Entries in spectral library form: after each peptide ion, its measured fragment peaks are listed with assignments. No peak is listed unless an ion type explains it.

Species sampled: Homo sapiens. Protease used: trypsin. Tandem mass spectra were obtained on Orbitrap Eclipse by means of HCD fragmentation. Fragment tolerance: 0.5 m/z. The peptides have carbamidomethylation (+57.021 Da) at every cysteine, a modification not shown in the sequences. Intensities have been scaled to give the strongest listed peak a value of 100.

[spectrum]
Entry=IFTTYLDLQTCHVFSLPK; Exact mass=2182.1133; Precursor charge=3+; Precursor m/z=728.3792
|m/z|height [%]|Annotation|
|---|---|---|
|119.97|57|immonium F|
|136.09|12|immonium Y|
|226.17|11|y2-H2O|
|233.09|100|a2|
|244.20|80|y2|
|261.14|44|b2|
|357.19|10|y3|
|444.27|11|y4|
|591.33|19|y5|
|592.45|10|y5 isotope|
|665.49|21|y11++|
|690.47|13|y6|
|722.89|29|y12++|
|779.65|39|y13++|
|827.51|10|y7|
|861.33|39|y14++|
|911.79|18|y15++|
|962.30|43|y16++|
|987.60|17|y8|
|988.54|12|y8 isotope|
|1026.78|11|y17-H2O++|
|1088.59|30|y9|
|1089.68|21|y9 isotope|
|1216.63|25|y10|
|1217.66|17|y10 isotope|
|1329.74|11|y11|
|1444.82|15|y12|
|1445.77|9|y12 isotope|
Confidence in the match: 0.99

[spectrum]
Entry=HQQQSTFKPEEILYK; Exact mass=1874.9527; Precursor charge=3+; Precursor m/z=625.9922
|m/z|height [%]|Annotation|
|---|---|---|
|110.11|30|immonium H|
|120.05|24|immonium F|
|129.10|100|y1-H2O|
|136.03|32|immonium Y|
|147.08|23|y1|
|266.12|25|b2|
|310.11|32|y2|
|446.16|28|y7++|
|583.98|16|y9++|
|671.26|16|b11++|
|692.26|19|b6-H2O|
|727.72|33|b12++|
|794.51|16|y6|
|857.40|63|b7|
|891.59|67|y7|
|892.67|41|y7 isotope|
|985.44|15|b8|
|1019.47|15|y8|
Confidence in the match: 0.99